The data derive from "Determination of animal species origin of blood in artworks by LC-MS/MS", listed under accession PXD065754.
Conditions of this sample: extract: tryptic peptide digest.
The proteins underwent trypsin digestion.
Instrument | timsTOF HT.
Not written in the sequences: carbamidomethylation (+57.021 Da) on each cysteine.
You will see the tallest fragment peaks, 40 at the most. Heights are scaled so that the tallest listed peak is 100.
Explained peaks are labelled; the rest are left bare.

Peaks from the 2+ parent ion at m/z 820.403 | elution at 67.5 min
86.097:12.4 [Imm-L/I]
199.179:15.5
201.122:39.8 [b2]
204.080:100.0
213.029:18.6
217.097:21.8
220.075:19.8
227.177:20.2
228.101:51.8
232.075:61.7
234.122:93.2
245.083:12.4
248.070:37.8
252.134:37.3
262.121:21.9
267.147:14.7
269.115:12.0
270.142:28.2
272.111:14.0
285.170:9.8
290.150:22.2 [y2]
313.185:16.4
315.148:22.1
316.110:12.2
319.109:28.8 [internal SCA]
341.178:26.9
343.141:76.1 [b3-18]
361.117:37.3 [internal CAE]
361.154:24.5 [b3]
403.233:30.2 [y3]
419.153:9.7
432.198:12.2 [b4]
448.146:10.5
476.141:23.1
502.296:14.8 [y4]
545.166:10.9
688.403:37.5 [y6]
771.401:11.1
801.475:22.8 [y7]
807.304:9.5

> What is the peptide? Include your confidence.
LSCAEDYLSVVLN(deam)R (confidence 98%)

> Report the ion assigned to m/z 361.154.
At m/z 361.154 the ion is b3, which denotes the first 3 residues (LSC), charge 1+.

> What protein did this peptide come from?
Albumin (ALB, P49064, Felis catus), residues 470 to 483.

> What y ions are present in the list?
y2, y3, y4, y6 and y7.